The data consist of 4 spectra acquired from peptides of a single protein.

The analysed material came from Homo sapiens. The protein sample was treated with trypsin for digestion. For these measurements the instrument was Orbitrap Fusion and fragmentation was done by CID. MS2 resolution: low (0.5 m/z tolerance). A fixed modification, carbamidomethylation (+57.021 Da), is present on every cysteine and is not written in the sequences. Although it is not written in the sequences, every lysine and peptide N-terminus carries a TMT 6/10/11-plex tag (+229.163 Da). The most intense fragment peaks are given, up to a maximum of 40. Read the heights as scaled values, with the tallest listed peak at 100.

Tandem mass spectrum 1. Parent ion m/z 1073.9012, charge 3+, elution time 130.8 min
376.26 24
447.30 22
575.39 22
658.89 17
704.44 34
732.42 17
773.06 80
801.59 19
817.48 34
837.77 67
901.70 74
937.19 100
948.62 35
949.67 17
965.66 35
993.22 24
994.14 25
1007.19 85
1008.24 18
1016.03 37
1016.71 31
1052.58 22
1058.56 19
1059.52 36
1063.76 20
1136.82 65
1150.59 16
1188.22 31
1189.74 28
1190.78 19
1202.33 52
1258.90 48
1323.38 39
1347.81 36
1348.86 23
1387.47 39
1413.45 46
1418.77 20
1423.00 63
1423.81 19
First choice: VKDQEEELDEQAGTIQMLEQAK (99%)
Fragment assignments: 376.26 = y1, 447.30 = y2, 575.39 = y3, 658.89 = b7²⁺, 704.44 = y4, 773.06 = b9²⁺, 801.59 = b3, 817.48 = y5, 901.70 = b11²⁺, 937.19 = b12²⁺, 948.62 = y6, 949.67 = y6 M+1, 965.66 = b13²⁺, 1007.19 = b14-H2O²⁺, 1016.03 = b14²⁺, 1058.56 = b5 or y7-H2O, 1063.76 = b15-H2O²⁺, 1136.82 = b16²⁺, 1189.74 = y8, 1190.78 = y8 M+1, 1202.33 = b17²⁺, 1258.90 = b18²⁺, 1323.38 = b19²⁺, 1347.81 = y10, 1348.86 = y10 M+1, 1387.47 = b20²⁺, 1418.77 = y11, 1423.00 = b21²⁺

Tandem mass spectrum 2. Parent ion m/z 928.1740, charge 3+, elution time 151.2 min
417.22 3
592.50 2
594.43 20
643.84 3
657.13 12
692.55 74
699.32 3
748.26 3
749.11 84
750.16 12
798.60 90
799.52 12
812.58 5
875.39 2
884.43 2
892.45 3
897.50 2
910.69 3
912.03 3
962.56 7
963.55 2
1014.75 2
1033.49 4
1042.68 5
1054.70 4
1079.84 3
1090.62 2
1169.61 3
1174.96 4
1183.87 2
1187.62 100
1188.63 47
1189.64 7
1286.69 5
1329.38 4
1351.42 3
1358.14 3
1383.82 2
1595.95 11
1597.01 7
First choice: GLLWLLEEEALVPGASEDTLLER (99%)
Fragment assignments: 417.22 = y3, 594.43 = y11²⁺, 643.84 = y12²⁺, 657.13 = b9²⁺, 692.55 = b10²⁺, 699.32 = b4, 749.11 = b11²⁺, 798.60 = b12²⁺, 812.58 = b5, 875.39 = y7, 962.56 = y8, 963.55 = y8 M+1, 1042.68 = y19²⁺, 1054.70 = b7, 1090.62 = y10, 1169.61 = y11-H2O, 1187.62 = y11, 1188.63 = y11 M+1, 1286.69 = y12, 1383.82 = b10, 1595.95 = b12, 1597.01 = b12 M+1

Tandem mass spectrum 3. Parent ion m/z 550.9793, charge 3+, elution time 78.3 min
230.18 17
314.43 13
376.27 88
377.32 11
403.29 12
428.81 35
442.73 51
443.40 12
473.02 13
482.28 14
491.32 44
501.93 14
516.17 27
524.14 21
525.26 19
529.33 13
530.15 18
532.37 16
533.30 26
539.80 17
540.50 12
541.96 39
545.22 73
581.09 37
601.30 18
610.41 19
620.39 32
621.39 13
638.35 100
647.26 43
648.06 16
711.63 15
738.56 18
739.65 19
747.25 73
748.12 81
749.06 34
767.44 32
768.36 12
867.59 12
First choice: RLQQEFEDK (99%)
Fragment assignments: 314.43 = b3²⁺, 376.27 = y1, 377.32 = y1 M+1, 442.73 = b5²⁺, 482.28 = b2-NH3, 491.32 = y2, 516.17 = b6²⁺, 545.22 = precursor-H2O³⁺, 581.09 = b7²⁺, 610.41 = b3-NH3, 620.39 = y3, 621.39 = y3 M+1, 638.35 = b8²⁺, 767.44 = y4, 768.36 = y4 M+1

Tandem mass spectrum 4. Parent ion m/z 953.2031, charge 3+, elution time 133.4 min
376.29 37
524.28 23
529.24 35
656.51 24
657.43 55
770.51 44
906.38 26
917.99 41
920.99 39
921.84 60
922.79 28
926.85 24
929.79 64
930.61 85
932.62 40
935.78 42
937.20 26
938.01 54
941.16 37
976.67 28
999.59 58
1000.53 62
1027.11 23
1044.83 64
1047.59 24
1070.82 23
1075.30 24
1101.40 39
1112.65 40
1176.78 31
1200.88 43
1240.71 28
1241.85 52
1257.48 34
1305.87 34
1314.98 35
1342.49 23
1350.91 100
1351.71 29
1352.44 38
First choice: DLAQINDLQAQLEEANKEK (99%)
Fragment assignments: 376.29 = y1, 524.28 = y5²⁺, 529.24 = b3, 656.51 = b10²⁺, 657.43 = b4, 770.51 = b5, 906.38 = b14²⁺, 932.62 = b15-H2O²⁺, 976.67 = y4, 999.59 = b7, 1044.83 = y14²⁺, 1047.59 = y5, 1101.40 = y15²⁺, 1112.65 = b8, 1176.78 = y6, 1200.88 = y17²⁺, 1240.71 = b9, 1241.85 = b18²⁺, 1257.48 = y18²⁺, 1305.87 = y7

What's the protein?
Unconventional myosin-XVIIIa (MYO18A, Q92614).